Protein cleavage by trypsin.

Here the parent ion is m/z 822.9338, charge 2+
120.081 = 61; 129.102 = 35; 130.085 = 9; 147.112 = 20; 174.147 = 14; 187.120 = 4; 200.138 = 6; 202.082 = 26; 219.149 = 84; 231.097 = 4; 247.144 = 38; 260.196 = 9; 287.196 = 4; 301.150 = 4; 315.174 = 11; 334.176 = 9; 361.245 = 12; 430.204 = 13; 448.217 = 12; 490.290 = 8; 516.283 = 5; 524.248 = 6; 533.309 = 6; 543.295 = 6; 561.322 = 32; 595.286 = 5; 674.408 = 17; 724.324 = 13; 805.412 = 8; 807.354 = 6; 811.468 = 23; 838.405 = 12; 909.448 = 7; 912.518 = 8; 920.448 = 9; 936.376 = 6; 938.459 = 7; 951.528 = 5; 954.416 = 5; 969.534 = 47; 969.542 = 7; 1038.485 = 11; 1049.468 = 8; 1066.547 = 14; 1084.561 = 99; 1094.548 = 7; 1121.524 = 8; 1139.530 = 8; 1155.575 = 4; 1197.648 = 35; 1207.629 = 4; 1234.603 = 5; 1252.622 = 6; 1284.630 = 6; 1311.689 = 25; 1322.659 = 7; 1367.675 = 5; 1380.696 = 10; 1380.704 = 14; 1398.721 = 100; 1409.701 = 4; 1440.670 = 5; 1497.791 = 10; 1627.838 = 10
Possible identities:
- FVSNIDGTHIAETLK - 0.50
- FVSNIDGTHLAETLK - 0.50
Leucine and isoleucine cannot be told apart here.
Interpreted peaks (best match): y1 +K = 147.112; y2 +L = 260.196; y3 +T = 361.245; y4 +E = 490.290; y5 +A = 561.322; y6 +I = 674.408; y7 +H = 811.468; y8 +T = 912.518; y9 +G = 969.534; y11 +ID = 1197.648; y12 +N = 1311.689; y13 +S = 1398.721; y14 +V = 1497.791; b2 +FV = 247.144; b3 +S = 334.176; b4 +N = 448.217; b11 = 1155.575; b12 +E = 1284.630; y1-18 = 129.102; y1-17 = 130.085; y9-18 = 951.528; y13-18 = 1380.704; b4-18 = 430.204; b5-18 = 543.295; a2 = 219.149; internal-SN = 202.082; internal-ET = 231.097; internal-VSN = 301.150; imm. F = 120.081